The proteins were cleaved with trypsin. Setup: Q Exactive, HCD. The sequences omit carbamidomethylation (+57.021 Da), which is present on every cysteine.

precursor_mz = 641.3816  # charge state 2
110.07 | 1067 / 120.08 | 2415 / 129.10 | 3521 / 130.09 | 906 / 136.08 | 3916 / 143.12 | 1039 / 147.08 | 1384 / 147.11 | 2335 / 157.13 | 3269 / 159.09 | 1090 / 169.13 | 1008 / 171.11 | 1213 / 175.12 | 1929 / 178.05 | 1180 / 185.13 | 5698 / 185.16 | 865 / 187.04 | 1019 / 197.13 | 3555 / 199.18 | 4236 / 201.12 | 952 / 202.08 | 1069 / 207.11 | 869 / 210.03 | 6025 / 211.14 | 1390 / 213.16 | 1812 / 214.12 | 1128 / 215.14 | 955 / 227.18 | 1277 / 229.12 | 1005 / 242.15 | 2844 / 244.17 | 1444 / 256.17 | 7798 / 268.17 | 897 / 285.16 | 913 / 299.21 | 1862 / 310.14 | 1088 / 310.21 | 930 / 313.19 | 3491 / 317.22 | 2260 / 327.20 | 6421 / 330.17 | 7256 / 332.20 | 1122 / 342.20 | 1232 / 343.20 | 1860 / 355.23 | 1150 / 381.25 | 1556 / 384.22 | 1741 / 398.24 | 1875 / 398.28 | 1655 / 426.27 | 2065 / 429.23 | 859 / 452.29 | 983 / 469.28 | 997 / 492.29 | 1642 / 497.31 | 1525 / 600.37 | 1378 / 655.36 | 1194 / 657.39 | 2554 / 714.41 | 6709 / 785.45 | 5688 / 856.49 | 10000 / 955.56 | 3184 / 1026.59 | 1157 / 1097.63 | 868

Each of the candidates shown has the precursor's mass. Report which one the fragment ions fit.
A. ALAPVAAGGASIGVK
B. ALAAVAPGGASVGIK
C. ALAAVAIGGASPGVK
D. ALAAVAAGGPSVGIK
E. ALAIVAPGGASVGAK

Candidate D.

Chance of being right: 0.99
Peak assignments:
129.10 → y1-H2O
130.09 → y1-NH3
143.12 → internal AV-CO
147.11 → y1
157.13 → a2
171.11 → internal AV
185.13 → b2
242.15 → internal AAV
256.17 → b3
299.21 → y3-H2O
313.19 → internal AAVA
317.22 → y3
327.20 → b4
355.23 → internal LAAV
384.22 → y9-H2O++
398.28 → y4-H2O
426.27 → b5
469.28 → y11-H2O++
497.31 → b6
600.37 → y6
657.39 → y7
714.41 → y8
785.45 → y9
856.49 → y10
955.56 → y11
1026.59 → y12
1097.63 → y13